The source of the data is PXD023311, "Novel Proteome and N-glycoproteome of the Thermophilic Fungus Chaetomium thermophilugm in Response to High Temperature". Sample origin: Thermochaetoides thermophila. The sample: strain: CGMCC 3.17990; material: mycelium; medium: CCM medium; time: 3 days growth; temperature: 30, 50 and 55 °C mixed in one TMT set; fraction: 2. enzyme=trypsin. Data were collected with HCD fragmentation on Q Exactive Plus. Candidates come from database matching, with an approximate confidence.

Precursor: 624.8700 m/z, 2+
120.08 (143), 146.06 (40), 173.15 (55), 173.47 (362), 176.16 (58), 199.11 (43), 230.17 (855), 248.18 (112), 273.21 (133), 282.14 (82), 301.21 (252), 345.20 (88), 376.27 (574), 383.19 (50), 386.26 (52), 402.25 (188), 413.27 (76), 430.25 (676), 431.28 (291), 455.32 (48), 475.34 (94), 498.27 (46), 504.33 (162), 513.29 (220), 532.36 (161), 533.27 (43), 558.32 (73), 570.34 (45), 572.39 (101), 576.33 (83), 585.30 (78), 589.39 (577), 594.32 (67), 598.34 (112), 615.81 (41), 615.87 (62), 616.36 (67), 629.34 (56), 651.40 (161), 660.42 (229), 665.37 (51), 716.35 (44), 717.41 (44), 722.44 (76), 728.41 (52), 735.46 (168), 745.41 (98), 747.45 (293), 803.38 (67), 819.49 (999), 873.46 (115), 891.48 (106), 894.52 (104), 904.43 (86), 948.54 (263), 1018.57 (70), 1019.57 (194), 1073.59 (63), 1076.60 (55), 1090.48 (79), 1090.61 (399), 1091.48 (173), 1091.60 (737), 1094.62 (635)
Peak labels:
y1 +K(tmt): 376.27
y2 +Q: 504.33
y3 +F: 651.40
y4 +A: 722.44
y5 +P: 819.49
y6 +E: 948.54
b1 +(tmt)-A: 301.21
b2 +E: 430.25
b4 +PA: 598.34
b5 +F: 745.41
b6 +Q: 873.46
a1: 273.21
a2: 402.25
a4: 570.34
a5: 717.41
precursor-H2O²⁺: 615.87
Imm-F: 120.08
cleaved tag: 230.17
precursor-H2O²⁺ isotope: 616.36
Peptide: (tmt)-AEPAFQK(tmt), firm, 99%
PTMs: a TMT 6/10/11-plex tag on the N-terminus and a TMT 6/10/11-plex tag on K7
Error: -2.0 ppm
Explained intensity: 43%
Cleavages seen: 6 of 6
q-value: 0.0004
From protein: Arsenite methyltransferase (CTHT_0041800, G0SAC6)
Order not shown by the fragments: none